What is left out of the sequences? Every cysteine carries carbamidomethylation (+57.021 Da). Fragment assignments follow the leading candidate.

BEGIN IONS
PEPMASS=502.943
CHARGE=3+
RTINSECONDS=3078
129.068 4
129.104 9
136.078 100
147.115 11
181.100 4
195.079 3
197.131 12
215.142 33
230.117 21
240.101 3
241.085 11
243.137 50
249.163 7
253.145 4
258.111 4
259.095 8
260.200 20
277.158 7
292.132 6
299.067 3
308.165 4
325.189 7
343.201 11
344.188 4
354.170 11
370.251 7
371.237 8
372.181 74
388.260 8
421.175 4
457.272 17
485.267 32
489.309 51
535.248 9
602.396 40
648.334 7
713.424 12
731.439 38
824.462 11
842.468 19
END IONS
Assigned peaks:
y1 +K 147.115
y2 +L 260.200
y3 +Q 388.260
y4 +T 489.309
y5 +L 602.396
y6 +E 731.439
b2 +LQ(deam) 243.137
b3 +E 372.181
b4 +I 485.267
b5 +Y 648.334
y1-H2O 129.104
y3-H2O 370.251
y3-NH3 371.237
y6-H2O 713.424
y7-NH3 842.468
b3-H2O 354.170
a2 215.142
a3 344.188
a4 457.272
TQ internal 230.117
QE-H2O internal 240.101
Q(deam)E-H2O internal 241.085
IY-CO internal 249.163
QE internal 258.111
Q(deam)E internal 259.095
IY internal 277.158
YQ internal 292.132
LTQ-H2O internal 325.189
LTQ internal 343.201
YQE internal 421.175
Q(deam)EIY internal 535.248
immonium Y 136.078
Candidate: LQ(deam)EIYQELTQLK (confident, 99%)
Modifications: deamidation on Q2
Elemental formula: C68H111N15O23
Calculated monoisotopic mass: 1505.7977 Da
Intensity explained: 93%
Cleavages seen: 10 of 11
Neutral mass: 1505.807 Da
Order not fixed by the main ion series: L1-Q2

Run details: Sampled organism(s): Homo sapiens. Enzymatic digestion was performed using trypsin. The method of fragmentation was HCD.